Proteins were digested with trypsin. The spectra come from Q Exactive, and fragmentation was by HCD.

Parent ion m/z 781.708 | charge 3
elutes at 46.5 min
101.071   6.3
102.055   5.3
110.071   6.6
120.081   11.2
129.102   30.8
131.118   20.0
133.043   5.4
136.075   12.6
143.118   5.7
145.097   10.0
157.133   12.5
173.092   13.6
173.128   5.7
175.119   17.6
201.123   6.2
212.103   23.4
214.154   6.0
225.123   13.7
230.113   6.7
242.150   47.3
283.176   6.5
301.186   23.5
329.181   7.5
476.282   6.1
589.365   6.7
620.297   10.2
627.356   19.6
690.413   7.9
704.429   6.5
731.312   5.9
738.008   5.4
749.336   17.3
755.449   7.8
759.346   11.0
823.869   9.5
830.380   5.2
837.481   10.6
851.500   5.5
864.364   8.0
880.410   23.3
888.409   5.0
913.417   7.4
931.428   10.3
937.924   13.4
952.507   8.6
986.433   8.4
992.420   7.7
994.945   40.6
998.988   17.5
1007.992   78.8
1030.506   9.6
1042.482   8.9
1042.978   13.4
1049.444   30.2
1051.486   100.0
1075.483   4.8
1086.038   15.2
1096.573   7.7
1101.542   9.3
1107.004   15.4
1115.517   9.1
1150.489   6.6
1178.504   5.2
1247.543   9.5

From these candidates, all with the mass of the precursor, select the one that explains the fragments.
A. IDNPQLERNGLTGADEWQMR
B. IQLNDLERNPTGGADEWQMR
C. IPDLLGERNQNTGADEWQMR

Choice B (IQLNDLERNPTGGADEWQMR).

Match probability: 0.99
Assignments:
1051.486,y18²⁺
242.150,b2
994.945,y17²⁺
1049.444,y9
212.103,internal NP
880.410,y15²⁺
175.119,y1
749.336,y5
1107.004,y19-NH3²⁺
225.123,b2-NH3
1042.978,y18-NH3²⁺
937.924,y16²⁺
759.346,y13²⁺
620.297,y4
1247.543,y11
823.869,y14²⁺
1115.517,y19²⁺
1042.482,y18-H2O²⁺
986.433,y17-NH3²⁺
864.364,y6
1096.573,b9
992.420,y8
1150.489,y10
101.071,Q immonium
214.154,a2
102.055,E immonium